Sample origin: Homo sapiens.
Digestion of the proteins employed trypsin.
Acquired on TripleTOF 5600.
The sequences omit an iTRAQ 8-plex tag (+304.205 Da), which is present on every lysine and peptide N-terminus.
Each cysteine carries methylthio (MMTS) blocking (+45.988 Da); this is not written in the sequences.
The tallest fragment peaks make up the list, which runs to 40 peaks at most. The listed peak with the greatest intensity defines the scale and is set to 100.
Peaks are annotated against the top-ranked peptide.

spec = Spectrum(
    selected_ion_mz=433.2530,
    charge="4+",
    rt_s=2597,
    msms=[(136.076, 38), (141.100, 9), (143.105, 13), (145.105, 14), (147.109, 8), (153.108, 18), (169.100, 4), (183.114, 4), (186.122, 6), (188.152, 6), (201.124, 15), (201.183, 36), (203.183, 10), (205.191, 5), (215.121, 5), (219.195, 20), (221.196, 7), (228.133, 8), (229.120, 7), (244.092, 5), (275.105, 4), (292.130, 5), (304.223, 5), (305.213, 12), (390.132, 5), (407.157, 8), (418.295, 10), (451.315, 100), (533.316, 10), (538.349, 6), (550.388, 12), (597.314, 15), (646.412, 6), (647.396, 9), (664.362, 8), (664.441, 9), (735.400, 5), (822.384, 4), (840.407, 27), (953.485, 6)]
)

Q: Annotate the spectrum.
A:
451.32: y1
550.39: y2
664.44: y3
597.31: b2
840.41: b4
953.49: b5
647.40: y3-NH3
822.38: b4-H2O
201.12: int. DL-CO
228.13: int. LN
229.12: int. DL
244.09: int. QD
292.13: int. YQ
407.16: int. YQD
136.08: imm Y
305.21: intact tag

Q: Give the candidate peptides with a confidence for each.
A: EYQDLLNVK
Reliability: 99%
Close rivals: none

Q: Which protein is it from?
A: Alpha-internexin (INA, Q16352), residues 378 to 386 (not unique: other genes encoding it, 6).